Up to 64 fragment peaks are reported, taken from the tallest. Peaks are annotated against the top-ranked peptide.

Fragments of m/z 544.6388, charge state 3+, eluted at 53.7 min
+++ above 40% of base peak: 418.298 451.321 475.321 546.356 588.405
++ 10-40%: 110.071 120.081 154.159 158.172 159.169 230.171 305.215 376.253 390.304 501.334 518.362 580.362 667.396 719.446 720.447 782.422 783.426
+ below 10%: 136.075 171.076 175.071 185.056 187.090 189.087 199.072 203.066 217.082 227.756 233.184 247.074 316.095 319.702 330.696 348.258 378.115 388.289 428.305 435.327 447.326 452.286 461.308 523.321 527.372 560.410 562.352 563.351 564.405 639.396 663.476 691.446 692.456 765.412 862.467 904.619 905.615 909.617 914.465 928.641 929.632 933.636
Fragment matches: 451.321 y1 | 580.362 y2 | 667.396 y3 | 782.422 y4 | 376.253 b1 | 475.321 b2 | 588.405 b3 | 719.446 b4 | 562.352 y2-H2O | 348.258 a1 | 447.326 a2 | 560.410 a3 | 691.446 a4 | 175.071 internal-DS-CO | 185.056 internal-DS-H2O | 189.087 internal-SE-CO | 199.072 internal-SE-H2O | 203.066 internal-DS | 217.082 internal-SE | 247.074 internal-MD | 378.115 internal-MMD | 305.215 tag ion
Rank 1: (+304.21)-AVLMMDSEK(+304.21)
Conf.: high
Precursor mass error: +1.6 ppm
Explained intensity: 53%
Bond coverage: 8 of 8
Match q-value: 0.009
Organism: Homo sapiens
Precursor neutral mass: 1630.895 Da
Order not fixed by the main ion series: none

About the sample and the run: Species of origin: Homo sapiens. Experimental condition: material: cells. The protein sample was treated with trypsin for digestion. Ions fragmented via HCD.